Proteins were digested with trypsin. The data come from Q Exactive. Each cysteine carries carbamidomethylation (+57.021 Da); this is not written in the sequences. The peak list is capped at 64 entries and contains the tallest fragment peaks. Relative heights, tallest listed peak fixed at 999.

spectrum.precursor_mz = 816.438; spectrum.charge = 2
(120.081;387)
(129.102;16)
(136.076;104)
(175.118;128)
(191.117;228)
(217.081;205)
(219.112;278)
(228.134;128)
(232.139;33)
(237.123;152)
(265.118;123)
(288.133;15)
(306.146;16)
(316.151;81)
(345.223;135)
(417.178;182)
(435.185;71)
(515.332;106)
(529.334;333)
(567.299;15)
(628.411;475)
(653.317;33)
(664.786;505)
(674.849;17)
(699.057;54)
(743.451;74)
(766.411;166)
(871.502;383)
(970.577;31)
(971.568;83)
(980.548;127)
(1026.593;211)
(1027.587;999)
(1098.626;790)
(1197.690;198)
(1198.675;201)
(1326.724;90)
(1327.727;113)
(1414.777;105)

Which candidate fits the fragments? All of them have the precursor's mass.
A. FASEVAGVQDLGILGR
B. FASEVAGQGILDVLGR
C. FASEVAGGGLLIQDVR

(A)
A count of matched b and y ions gives 15 for A, 11 for B and 10 for C.

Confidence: high
Ions assigned: y10 = 1027.587 | y11 = 1098.626 | y6 = 628.411 | imm F = 120.081 | y8 = 871.502 | b2 = 219.112 | a2 = 191.117 | internal-SE = 217.081 | y12 = 1197.690 | b4-H2O = 417.178 | y3 = 345.223 | y1 = 175.118 | internal-VQ = 228.134 | y13+i = 1327.727 | y5 = 515.332 | y13 = 1326.724 | internal-SEV = 316.151 | y7 = 743.451 | b4 = 435.185 | y2 = 232.139 | y9 = 970.577 | b3 = 306.146 | b3-H2O = 288.133